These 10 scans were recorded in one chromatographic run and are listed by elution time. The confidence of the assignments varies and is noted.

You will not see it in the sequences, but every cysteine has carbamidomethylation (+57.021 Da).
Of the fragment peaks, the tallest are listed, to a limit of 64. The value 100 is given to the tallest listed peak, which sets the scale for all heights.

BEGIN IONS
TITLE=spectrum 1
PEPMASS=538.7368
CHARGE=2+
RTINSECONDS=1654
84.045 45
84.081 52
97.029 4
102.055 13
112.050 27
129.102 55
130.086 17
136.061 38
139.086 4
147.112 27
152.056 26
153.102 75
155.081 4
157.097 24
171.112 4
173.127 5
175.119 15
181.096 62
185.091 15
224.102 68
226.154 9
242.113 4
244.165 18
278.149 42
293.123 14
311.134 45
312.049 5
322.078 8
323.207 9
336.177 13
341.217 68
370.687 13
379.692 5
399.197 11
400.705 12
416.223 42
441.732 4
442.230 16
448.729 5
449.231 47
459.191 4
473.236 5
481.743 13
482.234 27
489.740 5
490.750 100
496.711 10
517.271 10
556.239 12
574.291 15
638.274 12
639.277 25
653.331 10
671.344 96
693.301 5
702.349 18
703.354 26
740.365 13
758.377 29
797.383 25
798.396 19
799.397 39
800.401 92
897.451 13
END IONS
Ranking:
1. T(+79.97)PPSSGEPPK (0.98)
Theoretical neutral mass: 1075.4587 Da; Backbone bonds with an ion: 4 of 9
Peak annotations: immonium E-H2O 84.045, immonium K-NH3 84.081, immonium E 102.055, y1-H2O 129.102, y1-NH3 130.086, y1 147.112, b2-H3PO4 181.096, y2-H2O 226.154, y2 244.165, b3-H3PO4 278.149, y3-H2O 323.207, y3 341.217, precursor-H3PO4 2+ 489.740, b7-H3PO4 638.274, y8 798.396

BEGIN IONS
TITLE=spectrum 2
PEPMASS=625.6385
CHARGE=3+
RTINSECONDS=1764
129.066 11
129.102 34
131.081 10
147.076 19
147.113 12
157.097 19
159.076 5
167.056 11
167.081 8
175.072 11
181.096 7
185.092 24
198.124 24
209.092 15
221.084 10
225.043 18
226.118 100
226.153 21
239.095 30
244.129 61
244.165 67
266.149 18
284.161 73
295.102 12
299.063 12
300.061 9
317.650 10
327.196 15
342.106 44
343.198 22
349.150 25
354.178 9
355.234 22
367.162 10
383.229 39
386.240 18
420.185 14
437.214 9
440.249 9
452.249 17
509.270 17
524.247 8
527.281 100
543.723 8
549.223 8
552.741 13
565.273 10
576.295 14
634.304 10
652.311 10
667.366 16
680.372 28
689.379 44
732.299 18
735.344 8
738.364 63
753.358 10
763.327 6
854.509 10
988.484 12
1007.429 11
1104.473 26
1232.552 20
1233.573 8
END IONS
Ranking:
1. SSPQPQQTS(+79.97)PKKDAAPK (0.80)
2. SSPQPQQT(+79.97)SPKKDAAPK (0.10)
Peak annotations (first sequence): y1-H2O 129.102, a2 147.076, y1 147.113, b2 175.072, y2-H2O 226.153, a3 244.129, y2 244.165, internal QPQ 354.178, y4 386.240, y13-H3PO4 2+ 689.379, b7-H2O 735.344, y13 2+ 738.364, b7 753.358, y8 854.509

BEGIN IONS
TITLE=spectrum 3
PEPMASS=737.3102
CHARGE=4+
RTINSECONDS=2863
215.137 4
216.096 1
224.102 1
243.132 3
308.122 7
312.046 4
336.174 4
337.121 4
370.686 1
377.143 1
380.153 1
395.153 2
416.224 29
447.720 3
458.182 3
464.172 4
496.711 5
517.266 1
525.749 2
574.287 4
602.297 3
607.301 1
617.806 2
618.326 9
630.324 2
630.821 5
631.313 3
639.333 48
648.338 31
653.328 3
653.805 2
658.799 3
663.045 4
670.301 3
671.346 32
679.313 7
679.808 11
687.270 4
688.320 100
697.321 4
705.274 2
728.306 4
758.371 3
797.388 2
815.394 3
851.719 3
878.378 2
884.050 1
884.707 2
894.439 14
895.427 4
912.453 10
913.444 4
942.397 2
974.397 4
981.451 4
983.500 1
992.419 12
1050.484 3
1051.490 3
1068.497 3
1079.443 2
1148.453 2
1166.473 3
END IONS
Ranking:
1. T(+79.97)PPSSGEPPKSGDRSGYSSPGS(+79.97)PGTPGSR (0.45)
2. T(+79.97)PPSSGEPPKSGDRSGYSS(+79.97)PGSPGTPGSR (0.10)
3. TPPS(+79.97)SGEPPKSGDRSGYSSPGS(+79.97)PGTPGSR (0.10)
4. TPPSS(+79.97)GEPPKSGDRSGYSSPGS(+79.97)PGTPGSR (0.10)
5. something unlisted (0.25)
Peak annotations (first sequence): internal SGY 308.122, y7 2+ 336.174, y8-H3PO4 2+ 370.686, internal SGYS 395.153, y4 416.224, y10-H3PO4 2+ 447.720, internal PSSGE 458.182, y10 2+ 496.711, y5 517.266, y6 574.287, y7-H2O 653.328, y7 671.346, b14-H3PO4 2+ 688.320, b14-H2O 2+ 728.306, y9-H3PO4 797.388, y10-H3PO4 894.439, y10-H2O 974.397, y11-H3PO4 981.451, y10 992.419, y12-H3PO4 1068.497, y11 1079.443, y12-H2O 1148.453, y12 1166.473

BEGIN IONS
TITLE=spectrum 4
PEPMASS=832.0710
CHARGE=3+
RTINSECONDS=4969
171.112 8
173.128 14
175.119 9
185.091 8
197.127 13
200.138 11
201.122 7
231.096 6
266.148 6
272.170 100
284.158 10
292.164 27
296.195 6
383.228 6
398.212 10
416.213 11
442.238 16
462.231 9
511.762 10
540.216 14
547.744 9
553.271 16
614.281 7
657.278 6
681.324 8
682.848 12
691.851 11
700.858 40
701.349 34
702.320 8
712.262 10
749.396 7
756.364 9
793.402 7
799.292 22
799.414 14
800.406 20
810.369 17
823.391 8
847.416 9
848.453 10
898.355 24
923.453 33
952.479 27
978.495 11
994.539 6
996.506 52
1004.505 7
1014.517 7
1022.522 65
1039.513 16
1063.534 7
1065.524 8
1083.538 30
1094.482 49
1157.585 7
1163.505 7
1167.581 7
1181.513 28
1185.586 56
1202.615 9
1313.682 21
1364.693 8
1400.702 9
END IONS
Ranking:
1. AKTDHGAEIVYKSPVVSGDTS(+79.97)PR (0.95)
2. AKTDHGAEIVYKSPVVSGDT(+79.97)SPR (0.05)
Theoretical neutral mass: 2493.1901 Da; Backbone bonds with an ion: 16 of 22
Peak annotations (first sequence): y1 175.119, internal SP 185.091, internal PV 197.127, b2 200.138, y2 272.170, b3-NH3 284.158, internal YK 292.164, internal PVV 296.195, internal SPVV 383.228, b4 416.213, y4-H3PO4 442.238, b9 2+ 462.231, b10 2+ 511.762, y4 540.216, y10 2+ 547.744, b5 553.271, y6-H3PO4 614.281, b7 681.324, b13-H2O 2+ 691.851, b13 2+ 700.858, y6 712.262, y7 799.292, precursor-H3PO4 3+ 799.414, b8 810.369, b16 2+ 848.453, y8 898.355, b9 923.453, y10-H3PO4 996.506, b10-H2O 1004.505, b10 1022.522, y11-H3PO4 1083.538, y10 1094.482, a11 1157.585, y11-H2O 1163.505, b11-H2O 1167.581, y11 1181.513, b11 1185.586, b12 1313.682, b13 1400.702

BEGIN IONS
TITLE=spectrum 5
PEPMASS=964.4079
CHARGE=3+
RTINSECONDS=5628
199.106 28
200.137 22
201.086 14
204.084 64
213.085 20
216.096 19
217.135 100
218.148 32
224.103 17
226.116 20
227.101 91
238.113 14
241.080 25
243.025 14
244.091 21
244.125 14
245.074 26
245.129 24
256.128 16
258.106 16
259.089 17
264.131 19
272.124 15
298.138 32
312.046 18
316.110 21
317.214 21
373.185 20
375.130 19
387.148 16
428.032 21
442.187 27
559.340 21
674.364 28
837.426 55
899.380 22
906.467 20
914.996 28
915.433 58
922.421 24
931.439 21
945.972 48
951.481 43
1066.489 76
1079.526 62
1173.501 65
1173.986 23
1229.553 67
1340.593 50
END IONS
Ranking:
1. IMQDTEKDDNNNDEYDNYDELVAK (0.90)
Theoretical neutral mass: 2890.2087 Da; Backbone bonds with an ion: 9 of 23
Peak annotations: y2-H2O 200.137, a2 217.135, y2 218.148, b2 245.129, y3 317.214, b3 373.185, internal MQD 375.130, y5 559.340, y6 674.364, y7 837.426, y15-H2O 2+ 899.380, y9 1066.489, y10 1229.553, y11-H2O 1340.593

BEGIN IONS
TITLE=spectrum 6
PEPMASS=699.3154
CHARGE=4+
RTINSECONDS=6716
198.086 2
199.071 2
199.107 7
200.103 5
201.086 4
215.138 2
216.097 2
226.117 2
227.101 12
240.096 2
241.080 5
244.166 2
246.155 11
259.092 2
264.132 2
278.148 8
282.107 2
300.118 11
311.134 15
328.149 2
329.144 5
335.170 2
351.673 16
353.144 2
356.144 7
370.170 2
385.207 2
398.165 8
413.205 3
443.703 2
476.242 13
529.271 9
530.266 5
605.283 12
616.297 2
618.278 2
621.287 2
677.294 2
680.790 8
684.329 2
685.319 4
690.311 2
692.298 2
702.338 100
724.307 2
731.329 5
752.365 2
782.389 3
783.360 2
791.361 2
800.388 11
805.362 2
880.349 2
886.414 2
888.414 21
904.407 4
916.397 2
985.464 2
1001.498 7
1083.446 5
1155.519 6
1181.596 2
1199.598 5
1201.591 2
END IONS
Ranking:
1. EAQSPS(+79.97)PPHPVSM(+15.99)GPPTLWPETEAR (0.45)
2. EAQS(+79.97)PSPPHPVSM(+15.99)GPPTLWPETEAR (0.30)
3. EAQSPSPPHPVS(+79.97)M(+15.99)GPPTLWPETEAR (0.15)
Organism: Macaca mulatta
Peak annotations (first sequence): internal QS-H2O 198.086, internal PT 199.107, internal AQ 200.103, b2 201.086, internal TL 215.138, internal QS 216.097, internal PE 227.101, y2 246.155, b3-H2O 311.134, internal PET 328.149, b3 329.144, y6 2+ 351.673, b4-H2O 398.165, y4 476.242, y5 605.283, y6-H2O 684.329, y6 702.338, y7 888.414, y8 1001.498, y10-H2O 1181.596, y10 1199.598

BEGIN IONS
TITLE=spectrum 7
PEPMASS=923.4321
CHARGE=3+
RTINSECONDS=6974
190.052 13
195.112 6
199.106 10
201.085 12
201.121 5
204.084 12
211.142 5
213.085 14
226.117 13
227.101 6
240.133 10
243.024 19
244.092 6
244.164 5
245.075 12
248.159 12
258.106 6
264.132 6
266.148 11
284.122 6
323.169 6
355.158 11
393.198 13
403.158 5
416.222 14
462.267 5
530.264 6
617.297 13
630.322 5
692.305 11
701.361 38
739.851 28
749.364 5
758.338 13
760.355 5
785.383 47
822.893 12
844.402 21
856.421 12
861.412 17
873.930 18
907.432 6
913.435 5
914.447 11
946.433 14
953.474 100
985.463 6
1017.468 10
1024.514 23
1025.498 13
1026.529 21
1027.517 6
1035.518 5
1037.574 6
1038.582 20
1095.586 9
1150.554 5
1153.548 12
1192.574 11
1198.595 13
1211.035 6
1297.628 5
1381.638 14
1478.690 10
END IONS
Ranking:
1. AKAAEMVPDLPS(+79.97)PPMEAPAPASNPSGR (0.99)
Theoretical neutral mass: 2767.2711 Da; Backbone bonds with an ion: 13 of 26
Peak annotations: internal PP 195.112, internal AE 201.085, internal LP 211.142, internal PD 213.085, internal APA 240.133, internal PAP 266.148, y8 2+ 393.198, internal AAEM 403.158, y4 416.222, y5 530.264, y6 617.297, b7 701.361, y15 2+ 739.851, y8 785.383, y17-H3PO4 2+ 822.893, y9 856.421, b9 913.435, y10 953.474, y20-H3PO4 2+ 985.463, y11 1024.514, b10 1026.529, y12 1153.548, y14 1381.638, y15 1478.690

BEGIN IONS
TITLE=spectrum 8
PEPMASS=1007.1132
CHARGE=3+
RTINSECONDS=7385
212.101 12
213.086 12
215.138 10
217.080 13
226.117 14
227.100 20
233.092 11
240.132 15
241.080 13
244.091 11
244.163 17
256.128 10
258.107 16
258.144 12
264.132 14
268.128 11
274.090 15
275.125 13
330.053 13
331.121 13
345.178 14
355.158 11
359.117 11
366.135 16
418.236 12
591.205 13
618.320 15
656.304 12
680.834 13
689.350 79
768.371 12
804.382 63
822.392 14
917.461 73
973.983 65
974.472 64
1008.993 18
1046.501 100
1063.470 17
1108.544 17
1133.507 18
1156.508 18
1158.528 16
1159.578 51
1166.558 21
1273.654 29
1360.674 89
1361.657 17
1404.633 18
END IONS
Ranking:
1. MTNNEDSLS(+79.97)PTSSTLSNLELDAAEKDR with an M+1 precursor (0.90)
Theoretical neutral mass: 3017.3173 Da; Backbone bonds with an ion: 11 of 26
Peak annotations: internal TL 215.138, b2 233.092, internal EK-H2O 240.132, internal NE 244.091, internal DAA 258.107, internal EK 258.144, y6 2+ 345.178, internal NED 359.117, y3 418.236, y5 618.320, y12 2+ 680.834, y6 689.350, y7 804.382, y15-H2O 2+ 822.392, y8 917.461, y18 2+ 973.983, y9 1046.501, y21-H3PO4 2+ 1108.544, y10 1159.578, y11 1273.654, y12 1360.674

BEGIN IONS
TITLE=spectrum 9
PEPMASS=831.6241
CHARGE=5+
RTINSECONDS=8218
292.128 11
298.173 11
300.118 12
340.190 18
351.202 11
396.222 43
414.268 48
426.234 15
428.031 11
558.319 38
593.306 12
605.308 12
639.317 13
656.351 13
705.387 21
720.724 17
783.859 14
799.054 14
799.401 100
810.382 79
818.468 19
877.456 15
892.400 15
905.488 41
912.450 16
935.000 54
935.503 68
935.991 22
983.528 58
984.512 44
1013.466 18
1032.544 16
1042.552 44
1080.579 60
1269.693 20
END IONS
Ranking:
1. NAPLPSLQNGPNTPNKPSS(+79.97)PPPPQQFVVQHSLFGSPVAK (0.45)
2. NAPLPSLQNGPNT(+79.97)PNKPSSPPPPQQFVVQHSLFGSPVAK (0.30)
3. NAPLPSLQNGPNTPNKPS(+79.97)SPPPPQQFVVQHSLFGSPVAK (0.10)
4. NAPLPS(+79.97)LQNGPNTPNKPSSPPPPQQFVVQHSLFGSPVAK (0.05)
Peak annotations (first sequence): internal FGS 292.128, internal LPS 298.173, b4 396.222, y4 414.268, internal PSLQ 426.234, y6 558.319, y7 705.387, y20 3+ 720.724, y8 818.468, y16-H2O 2+ 877.456, y9 905.488, y17 2+ 935.000, b9 935.503, y18 2+ 983.528, y27 3+ 984.512, y10 1042.552, y20 2+ 1080.579, y12 1269.693

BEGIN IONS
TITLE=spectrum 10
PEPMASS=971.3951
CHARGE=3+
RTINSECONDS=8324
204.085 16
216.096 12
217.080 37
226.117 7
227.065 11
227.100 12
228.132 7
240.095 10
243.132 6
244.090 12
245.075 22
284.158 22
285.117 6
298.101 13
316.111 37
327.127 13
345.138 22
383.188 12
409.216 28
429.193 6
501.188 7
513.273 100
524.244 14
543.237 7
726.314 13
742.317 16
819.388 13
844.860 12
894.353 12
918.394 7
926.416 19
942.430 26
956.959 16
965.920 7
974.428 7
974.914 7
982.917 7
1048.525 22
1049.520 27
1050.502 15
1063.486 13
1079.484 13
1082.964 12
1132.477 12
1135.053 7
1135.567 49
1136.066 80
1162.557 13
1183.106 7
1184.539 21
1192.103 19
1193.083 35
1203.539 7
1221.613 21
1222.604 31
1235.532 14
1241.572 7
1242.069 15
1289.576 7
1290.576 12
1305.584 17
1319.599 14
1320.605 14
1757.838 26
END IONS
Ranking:
1. SEQSSMSIEFGQES(+79.97)PEHSLAM(+15.99)DFSR (0.99)
Theoretical neutral mass: 2911.1678 Da; Backbone bonds with an ion: 8 of 24
Peak annotations: b2 217.080, b3-H2O 327.127, b3 345.138, y3 409.216, b5-H2O 501.188, y4 524.244, y6 742.317, y15-H3PO4 2+ 844.860, y16-H3PO4 2+ 918.394, y8 942.430, y17-H3PO4 2+ 982.917, y9 1079.484, y19-H3PO4 2+ 1082.964, y22-H3PO4 2+ 1235.532, y11 1305.584

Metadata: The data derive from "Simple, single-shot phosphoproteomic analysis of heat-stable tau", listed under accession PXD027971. The study covers Macaca mulatta and Rattus norvegicus. Experimental condition: material: dorsolateral prefrontal cortex; time: 7 years of age; age group: young; extract: heat-stable fraction, TiO2 phosphopeptide enrichment. The protease used was trypsin. Source instrument: Q Exactive.